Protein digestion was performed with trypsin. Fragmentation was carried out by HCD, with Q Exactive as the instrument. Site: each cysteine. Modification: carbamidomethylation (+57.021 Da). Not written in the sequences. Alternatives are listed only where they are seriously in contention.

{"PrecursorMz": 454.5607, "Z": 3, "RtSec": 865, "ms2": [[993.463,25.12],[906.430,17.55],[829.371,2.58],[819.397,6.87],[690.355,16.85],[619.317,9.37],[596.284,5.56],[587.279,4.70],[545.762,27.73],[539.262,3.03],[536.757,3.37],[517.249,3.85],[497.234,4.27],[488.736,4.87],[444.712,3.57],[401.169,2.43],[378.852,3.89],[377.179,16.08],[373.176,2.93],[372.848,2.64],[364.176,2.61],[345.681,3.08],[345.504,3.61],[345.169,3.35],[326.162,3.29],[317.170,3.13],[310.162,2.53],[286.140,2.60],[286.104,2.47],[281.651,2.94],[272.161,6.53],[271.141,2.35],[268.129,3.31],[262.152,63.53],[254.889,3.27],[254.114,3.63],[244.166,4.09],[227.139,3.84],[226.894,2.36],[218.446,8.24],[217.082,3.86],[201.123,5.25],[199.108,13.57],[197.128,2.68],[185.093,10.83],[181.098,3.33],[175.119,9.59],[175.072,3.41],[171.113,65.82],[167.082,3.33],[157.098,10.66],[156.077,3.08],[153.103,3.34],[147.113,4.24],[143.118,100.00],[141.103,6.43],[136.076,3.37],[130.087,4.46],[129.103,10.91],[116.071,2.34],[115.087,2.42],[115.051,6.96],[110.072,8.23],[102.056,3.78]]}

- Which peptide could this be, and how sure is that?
  AVTPSSEAK[GG]DSR
Conf.: 99%
Competing matches: none close

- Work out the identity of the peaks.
  175.119 (y1), 262.152 (y2), 377.179 (y3), 619.317 (y4), 310.162 (y4(2+)), 690.355 (y5), 345.681 (y5(2+)), 819.397 (y6), 906.430 (y7), 993.463 (y8), 497.234 (y8(2+)), 545.762 (y9(2+)), 364.176 (y9(3+)), 596.284 (y10(2+)), 171.113 (b2), 272.161 (b3), 444.712 (y7-H2O(2+)), 536.757 (y9-H2O(2+)), 587.279 (y10-H2O(2+)), 153.103 (b2-H2O), 143.118 (a2), 244.166 (a3), 157.098 (PS-CO internal), 167.082 (PS-H2O internal), 175.072 (SS internal), 181.098 (TP-H2O internal), 185.093 (PS internal), 199.108 (TP internal), 201.123 (VT internal), 217.082 (SE internal), 268.129 (TPS-H2O internal), 286.140 (TPS internal), 401.169 (PSSE internal), 102.056 (Imm-E)